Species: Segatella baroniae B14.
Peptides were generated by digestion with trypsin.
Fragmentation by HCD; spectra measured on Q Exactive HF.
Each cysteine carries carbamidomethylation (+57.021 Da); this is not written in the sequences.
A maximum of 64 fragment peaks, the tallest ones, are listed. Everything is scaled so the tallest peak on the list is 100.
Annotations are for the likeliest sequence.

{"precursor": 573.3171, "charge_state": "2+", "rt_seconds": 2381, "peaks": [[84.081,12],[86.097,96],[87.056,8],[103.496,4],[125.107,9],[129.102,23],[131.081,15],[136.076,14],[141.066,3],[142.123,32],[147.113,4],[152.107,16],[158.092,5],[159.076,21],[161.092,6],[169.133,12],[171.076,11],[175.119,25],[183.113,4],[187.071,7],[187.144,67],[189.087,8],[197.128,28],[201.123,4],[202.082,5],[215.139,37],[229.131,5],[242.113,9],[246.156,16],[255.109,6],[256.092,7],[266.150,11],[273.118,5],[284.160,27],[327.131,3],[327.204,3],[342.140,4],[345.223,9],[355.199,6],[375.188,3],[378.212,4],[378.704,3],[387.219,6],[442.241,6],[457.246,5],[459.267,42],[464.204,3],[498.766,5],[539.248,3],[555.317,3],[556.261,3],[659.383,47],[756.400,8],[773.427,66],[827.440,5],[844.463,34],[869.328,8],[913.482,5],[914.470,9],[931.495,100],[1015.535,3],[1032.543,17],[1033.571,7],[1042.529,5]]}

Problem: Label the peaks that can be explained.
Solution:
175.119: y1
246.156: y2
345.223: y3
459.267: y4
659.383: y6
773.427: y7
387.219: y7++
844.463: y8
931.495: y9
1032.543: y10
215.139: b2
158.092: y1-NH3
229.131: y2-NH3
442.241: y4-NH3
756.400: y7-NH3
378.212: y7-H2O++
378.704: y7-NH3++
827.440: y8-NH3
913.482: y9-H2O
914.470: y9-NH3
457.246: y9-H2O++
197.128: b2-H2O
284.160: b3-H2O
355.199: b4-H2O
187.144: a2
131.081: int(SA-CO)
141.066: int(SA-H2O)
159.076: int(SA)
161.092: int(TS-CO)
171.076: int(TS-H2O)
183.113: int(SI-H2O)
189.087: int(TS)
201.123: int(SI)
202.082: int(NS)
255.109: int(SAN-H2O)
273.118: int(SAN)
327.204: int(INV)
86.097: immonium L/I
87.056: immonium N

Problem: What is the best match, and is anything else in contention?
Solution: LTSANSINVAR - 0.99

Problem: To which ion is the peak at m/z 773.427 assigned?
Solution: m/z 773.427: y7, the last 7 residues (NSINVAR), charge 1+.